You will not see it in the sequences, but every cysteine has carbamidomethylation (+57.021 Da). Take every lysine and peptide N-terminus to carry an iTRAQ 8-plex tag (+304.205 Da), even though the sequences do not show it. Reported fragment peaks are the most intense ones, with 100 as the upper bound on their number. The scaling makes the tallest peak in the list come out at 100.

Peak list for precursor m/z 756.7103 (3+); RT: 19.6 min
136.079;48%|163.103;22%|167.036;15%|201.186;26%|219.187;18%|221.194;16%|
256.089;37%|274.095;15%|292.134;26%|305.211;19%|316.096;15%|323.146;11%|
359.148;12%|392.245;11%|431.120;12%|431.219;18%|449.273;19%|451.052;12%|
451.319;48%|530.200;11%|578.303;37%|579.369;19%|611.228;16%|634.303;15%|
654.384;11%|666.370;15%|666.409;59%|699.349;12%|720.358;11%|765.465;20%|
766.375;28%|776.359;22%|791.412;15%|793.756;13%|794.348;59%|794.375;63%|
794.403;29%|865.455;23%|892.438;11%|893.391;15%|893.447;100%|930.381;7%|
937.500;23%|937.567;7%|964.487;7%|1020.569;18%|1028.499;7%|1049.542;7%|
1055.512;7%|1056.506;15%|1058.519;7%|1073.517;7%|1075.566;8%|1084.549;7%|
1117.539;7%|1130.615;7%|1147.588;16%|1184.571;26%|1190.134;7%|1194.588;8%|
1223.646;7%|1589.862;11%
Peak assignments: 305.211 -> tag ion; 392.245 -> b(1); 449.273 -> b(2); 451.319 -> y(1); 578.303 -> b(3); 579.369 -> y(2); 666.409 -> y(3); 765.465 -> y(4); 776.359 -> b(5)-18; 794.375 -> b(5); 865.455 -> a(6); 893.447 -> b(6); 937.500 -> y(6); 1056.506 -> b(7); 1084.549 -> y(7); 1184.571 -> b(8); 1194.588 -> y(8)-18
Putative peptide: SGESEVYQM[+15.9949]GDVSQK
Assignment confidence: 0.99
Mass error: -4.9 ppm | Matched intensity: 43% | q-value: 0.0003 | Organism: Felis catus

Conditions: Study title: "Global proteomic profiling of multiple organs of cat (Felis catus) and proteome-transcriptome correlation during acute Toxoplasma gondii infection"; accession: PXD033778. Source organism: Felis catus. Sample conditions: time: 7 days post-infection. The peptides result from digestion with trypsin. Acquisition instrument: TripleTOF 5600.